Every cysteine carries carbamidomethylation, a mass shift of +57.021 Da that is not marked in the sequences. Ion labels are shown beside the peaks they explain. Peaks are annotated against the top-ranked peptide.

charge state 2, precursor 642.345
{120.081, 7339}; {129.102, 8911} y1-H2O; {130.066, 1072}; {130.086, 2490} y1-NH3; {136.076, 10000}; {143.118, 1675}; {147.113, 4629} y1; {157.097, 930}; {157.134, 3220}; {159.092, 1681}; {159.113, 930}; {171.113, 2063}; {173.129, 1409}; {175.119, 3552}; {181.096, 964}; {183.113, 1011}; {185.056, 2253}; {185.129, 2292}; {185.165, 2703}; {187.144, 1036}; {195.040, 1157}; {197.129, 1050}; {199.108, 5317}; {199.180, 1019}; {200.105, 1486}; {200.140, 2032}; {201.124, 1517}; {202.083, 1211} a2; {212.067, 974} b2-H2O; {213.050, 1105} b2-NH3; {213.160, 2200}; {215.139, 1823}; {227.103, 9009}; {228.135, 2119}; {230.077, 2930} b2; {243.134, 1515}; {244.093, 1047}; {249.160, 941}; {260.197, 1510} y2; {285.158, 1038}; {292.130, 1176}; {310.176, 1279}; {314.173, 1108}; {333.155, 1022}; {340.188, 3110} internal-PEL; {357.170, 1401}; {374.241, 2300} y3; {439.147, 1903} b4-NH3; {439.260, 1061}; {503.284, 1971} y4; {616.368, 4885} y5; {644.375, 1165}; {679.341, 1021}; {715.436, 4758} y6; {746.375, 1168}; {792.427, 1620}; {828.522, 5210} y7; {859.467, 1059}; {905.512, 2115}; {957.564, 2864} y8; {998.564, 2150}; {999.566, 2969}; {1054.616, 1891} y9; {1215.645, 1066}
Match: DNPELVLENLK
Probability: 0.99
Other possibilities: none
Molecular formula: C56H94N14O20 | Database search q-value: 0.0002 | Precursor neutral mass: 1282.675 Da | Order not shown by the fragments: D1-N2

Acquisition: The protein sample was treated with trypsin for digestion. Instrument = Q Exactive HF; fragmentation = HCD.